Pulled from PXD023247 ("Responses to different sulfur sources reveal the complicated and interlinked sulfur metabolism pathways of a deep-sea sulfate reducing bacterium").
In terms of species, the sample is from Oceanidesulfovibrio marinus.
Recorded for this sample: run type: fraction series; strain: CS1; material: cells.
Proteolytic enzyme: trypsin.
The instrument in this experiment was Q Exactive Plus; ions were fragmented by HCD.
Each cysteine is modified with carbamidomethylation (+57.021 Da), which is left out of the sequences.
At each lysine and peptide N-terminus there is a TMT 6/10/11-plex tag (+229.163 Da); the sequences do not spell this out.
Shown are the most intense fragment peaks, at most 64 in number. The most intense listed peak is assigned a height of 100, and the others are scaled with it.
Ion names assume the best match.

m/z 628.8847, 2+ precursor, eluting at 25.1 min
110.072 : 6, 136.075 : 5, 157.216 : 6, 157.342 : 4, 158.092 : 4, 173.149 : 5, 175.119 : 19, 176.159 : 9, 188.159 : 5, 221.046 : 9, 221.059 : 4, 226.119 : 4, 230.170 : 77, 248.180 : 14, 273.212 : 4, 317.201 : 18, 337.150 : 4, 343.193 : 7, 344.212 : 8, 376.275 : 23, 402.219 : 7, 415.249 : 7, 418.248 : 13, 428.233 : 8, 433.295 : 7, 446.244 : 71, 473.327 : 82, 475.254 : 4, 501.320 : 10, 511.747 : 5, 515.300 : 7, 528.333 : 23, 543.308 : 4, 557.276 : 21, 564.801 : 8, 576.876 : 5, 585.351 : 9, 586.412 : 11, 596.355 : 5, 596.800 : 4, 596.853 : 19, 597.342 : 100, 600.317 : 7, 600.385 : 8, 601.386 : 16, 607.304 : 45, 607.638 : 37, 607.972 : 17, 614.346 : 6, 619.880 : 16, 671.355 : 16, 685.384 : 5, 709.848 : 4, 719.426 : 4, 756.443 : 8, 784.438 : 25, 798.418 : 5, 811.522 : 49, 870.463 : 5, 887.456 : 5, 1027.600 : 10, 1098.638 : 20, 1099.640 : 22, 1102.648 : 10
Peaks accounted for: 376.275 y1 +K | 473.327 y2 +P | 586.412 y3 +L | 811.522 y5 +PQ | 317.201 b1 +S | 446.244 b2 +E | 671.355 b4 +PQ | 784.438 b5 +L | 428.233 b2-H2O | 418.248 a2 | 515.300 a3 | 756.443 a5 | 619.880 parent-H2O(2+) | 230.170 cleaved tag
Putative peptide: SEPQLPK, near certain, 99%
Modifications: only the fixed ones | Formula: C51[13C]8H99N11[15N]2O16 | Error: +0.5 ppm | Share of listed intensity explained: 42% | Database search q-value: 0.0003 | Protein match: AzlC family ABC transporter permease (DQK91_15670, A0A6P1ZDB1) | Location: 123-129 | Precursor neutral mass: 1255.755 Da